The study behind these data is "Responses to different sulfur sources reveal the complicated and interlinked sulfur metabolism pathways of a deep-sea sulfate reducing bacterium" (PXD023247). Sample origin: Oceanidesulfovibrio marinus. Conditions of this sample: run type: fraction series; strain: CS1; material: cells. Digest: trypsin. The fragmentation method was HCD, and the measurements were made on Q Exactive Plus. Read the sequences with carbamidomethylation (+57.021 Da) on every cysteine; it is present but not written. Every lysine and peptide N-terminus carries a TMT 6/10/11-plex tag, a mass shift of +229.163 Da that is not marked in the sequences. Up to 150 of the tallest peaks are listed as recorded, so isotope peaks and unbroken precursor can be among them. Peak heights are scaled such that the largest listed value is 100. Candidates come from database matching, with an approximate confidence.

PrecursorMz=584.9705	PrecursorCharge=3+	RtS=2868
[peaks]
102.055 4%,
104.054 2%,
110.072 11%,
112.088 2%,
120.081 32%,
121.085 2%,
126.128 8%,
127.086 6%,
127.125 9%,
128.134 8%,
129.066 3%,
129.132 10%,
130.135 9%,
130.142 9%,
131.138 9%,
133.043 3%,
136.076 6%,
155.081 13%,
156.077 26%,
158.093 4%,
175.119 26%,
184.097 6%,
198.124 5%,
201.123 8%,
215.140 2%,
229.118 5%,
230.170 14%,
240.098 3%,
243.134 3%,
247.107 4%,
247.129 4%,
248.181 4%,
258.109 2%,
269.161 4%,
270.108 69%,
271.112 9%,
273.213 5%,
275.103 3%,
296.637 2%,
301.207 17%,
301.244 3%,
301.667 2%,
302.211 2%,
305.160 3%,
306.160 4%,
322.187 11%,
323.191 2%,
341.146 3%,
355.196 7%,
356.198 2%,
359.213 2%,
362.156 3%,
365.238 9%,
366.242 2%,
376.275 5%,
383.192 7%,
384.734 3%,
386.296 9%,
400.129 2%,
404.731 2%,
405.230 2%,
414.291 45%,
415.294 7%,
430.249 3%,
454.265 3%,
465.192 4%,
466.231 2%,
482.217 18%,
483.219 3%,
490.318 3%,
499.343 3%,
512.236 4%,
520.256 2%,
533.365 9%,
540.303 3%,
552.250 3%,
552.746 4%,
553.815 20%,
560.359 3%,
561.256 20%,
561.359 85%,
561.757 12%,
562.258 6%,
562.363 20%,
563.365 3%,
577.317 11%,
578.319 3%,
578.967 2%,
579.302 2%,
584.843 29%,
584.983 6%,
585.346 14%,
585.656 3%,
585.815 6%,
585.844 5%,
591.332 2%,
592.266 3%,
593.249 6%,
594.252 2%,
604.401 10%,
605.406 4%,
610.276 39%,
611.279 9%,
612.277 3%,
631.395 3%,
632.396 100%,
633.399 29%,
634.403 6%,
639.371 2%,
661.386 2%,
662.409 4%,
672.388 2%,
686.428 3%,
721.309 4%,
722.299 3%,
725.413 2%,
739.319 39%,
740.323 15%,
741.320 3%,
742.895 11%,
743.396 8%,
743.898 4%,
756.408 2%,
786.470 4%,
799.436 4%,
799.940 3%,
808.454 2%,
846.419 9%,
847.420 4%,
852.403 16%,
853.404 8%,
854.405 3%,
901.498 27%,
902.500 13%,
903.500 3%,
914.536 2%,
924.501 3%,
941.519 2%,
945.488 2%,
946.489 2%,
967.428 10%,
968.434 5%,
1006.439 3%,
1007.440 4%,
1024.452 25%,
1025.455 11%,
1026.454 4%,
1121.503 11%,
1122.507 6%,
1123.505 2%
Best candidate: AIFAPGDLEQCFR
Estimated confidence: secure, 99%
Could also be: none
Modifications: only the fixed ones; Chemical formula: C76[13C]4H122N19[15N]O22S; Theoretical neutral mass: 1751.8868 Da; Intensity explained: 76%; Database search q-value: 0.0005; Order taken from the database: none
Annotated peaks: 175.119 y1, 322.187 y2, 482.217 y3, 610.276 y4, 739.319 y5, 852.403 y6, 967.428 y7, 1024.452 y8, 1121.503 y9, 561.256 y9++, 301.207 b1, 414.291 b2, 561.359 b3, 632.396 b4, 786.470 b6, 901.498 b7, 158.093 y1-NH3, 305.160 y2-NH3, 465.192 y3-NH3, 592.266 y4-H2O, 593.249 y4-NH3, 721.309 y5-H2O, 722.299 y5-NH3, 1006.439 y8-H2O, 552.250 y9-H2O++, 552.746 y9-NH3++, 273.213 a1, 386.296 a2, 533.365 a3, 604.401 a4, 578.967 precursor-H2O+++, 127.086 internal-PG-CO, 155.081 internal-PG, 201.123 internal-DL-CO, 215.140 internal-LE-CO, 229.118 internal-DL, 240.098 internal-EQ-H2O, 243.134 internal-LE, 258.109 internal-EQ, 270.108 internal-PGD, 341.146 internal-APGD, 383.192 internal-PGDL, 512.236 internal-PGDLE, 102.055 immonium E, 112.088 immonium R-NH3, 120.081 immonium F, 133.043 immonium C(cam), 230.170 cleaved tag, 126.128 reporter ion, 127.125 reporter ion, 128.134 reporter ion, 129.132 reporter ion, 130.135 reporter ion, 130.142 reporter ion, 131.138 reporter ion, 121.085 immonium F 13C, 271.112 internal-PGD 13C, 302.211 b1 13C, 323.191 y2 13C, 415.294 b2 13C, 483.219 y3 13C, 561.757 y9++ 13C, 562.258 y9++ 13C2, 562.363 b3 13C, 563.365 b3 13C2, 579.302 precursor-H2O+++ 13C, 594.252 y4-NH3 13C, 605.406 a4 13C, 611.279 y4 13C, 612.277 y4 13C2, 633.399 b4 13C, 634.403 b4 13C2, 740.323 y5 13C, 741.320 y5 13C2, 853.404 y6 13C, 854.405 y6 13C2, 902.500 b7 13C, 903.500 b7 13C2, 968.434 y7 13C, 1007.440 y8-H2O 13C, 1025.455 y8 13C, 1026.454 y8 13C2, 1122.507 y9 13C, 1123.505 y9 13C2